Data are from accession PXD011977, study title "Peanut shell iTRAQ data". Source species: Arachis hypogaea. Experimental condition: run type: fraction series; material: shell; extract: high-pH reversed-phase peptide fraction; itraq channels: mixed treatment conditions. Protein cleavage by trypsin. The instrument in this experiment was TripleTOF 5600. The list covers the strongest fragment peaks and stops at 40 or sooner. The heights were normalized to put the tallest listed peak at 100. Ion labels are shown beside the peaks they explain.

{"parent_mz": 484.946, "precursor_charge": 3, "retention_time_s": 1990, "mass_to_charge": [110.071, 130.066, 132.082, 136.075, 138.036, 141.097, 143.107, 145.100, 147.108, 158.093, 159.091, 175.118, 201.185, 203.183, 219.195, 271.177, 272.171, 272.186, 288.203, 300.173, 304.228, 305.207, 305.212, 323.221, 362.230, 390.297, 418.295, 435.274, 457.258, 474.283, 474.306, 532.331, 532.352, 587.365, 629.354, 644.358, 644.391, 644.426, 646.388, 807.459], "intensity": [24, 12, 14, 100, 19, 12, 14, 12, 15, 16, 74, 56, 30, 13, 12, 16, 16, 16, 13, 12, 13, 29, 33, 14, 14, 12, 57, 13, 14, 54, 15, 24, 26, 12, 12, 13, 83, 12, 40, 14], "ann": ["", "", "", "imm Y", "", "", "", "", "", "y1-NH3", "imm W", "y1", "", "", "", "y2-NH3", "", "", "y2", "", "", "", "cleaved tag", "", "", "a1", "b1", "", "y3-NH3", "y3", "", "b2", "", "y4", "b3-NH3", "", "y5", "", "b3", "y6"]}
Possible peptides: {"[+304.2054]-INNYGIWLR": "99%"}
Calculated mass: 1451.8192 Da
Matched intensity: 63%
Backbone bonds with an ion: 8 of 8
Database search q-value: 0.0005